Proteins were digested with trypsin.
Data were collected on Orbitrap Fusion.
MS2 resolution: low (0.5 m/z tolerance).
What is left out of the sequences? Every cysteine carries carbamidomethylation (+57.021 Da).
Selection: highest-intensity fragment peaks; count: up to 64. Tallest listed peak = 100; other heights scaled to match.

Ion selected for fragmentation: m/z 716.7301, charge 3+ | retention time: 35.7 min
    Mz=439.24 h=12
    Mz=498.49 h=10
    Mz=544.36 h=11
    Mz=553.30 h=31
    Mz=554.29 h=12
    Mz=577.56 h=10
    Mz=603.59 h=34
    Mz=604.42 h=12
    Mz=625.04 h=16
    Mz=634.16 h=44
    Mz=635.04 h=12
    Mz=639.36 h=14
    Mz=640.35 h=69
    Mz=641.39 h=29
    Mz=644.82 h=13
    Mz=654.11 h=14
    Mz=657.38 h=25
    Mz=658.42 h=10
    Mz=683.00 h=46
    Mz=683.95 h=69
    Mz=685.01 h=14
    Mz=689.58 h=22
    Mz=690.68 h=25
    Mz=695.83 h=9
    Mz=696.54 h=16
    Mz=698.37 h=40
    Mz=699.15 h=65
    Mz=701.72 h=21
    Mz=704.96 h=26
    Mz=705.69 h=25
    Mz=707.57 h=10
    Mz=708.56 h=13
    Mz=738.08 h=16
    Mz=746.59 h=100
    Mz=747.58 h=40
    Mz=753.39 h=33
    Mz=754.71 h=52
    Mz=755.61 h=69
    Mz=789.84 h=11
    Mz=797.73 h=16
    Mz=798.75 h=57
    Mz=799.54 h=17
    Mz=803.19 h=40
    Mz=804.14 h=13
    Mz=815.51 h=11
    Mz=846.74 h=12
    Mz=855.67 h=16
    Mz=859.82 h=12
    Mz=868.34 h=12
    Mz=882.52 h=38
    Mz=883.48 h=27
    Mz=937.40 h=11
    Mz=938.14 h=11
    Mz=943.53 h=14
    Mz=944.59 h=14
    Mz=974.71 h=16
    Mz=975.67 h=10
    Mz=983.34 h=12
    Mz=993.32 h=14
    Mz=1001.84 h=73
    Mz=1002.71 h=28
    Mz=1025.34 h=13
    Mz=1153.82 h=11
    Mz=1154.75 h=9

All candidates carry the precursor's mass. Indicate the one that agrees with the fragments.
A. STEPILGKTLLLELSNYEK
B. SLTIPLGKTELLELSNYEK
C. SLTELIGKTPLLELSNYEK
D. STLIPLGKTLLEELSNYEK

SLTELIGKTPLLELSNYEK, listed as C. Matches (b and y ions) = 16 for A, 17 for B, 24 for C and 13 for D.

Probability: 0.99
Matched peaks:
- 439.24: y3
- 544.36: b5
- 553.30: y4
- 554.29: y4 iso1
- 577.56: b11++
- 603.59: y10++
- 625.04: b12-H2O++
- 634.16: b12++
- 639.36: b6-H2O
- 640.35: y5
- 641.39: y5 iso1
- 654.11: y11++
- 657.38: b6
- 658.42: b6 iso1
- 689.58: b13-H2O++
- 698.37: b13++
- 746.59: y13++
- 753.39: y6
- 798.75: b15++
- 803.19: y14++
- 855.67: b16++
- 859.82: y15++
- 882.52: y7
- 883.48: y7 iso1
- 943.53: b9
- 974.71: y17++
- 1001.84: b18++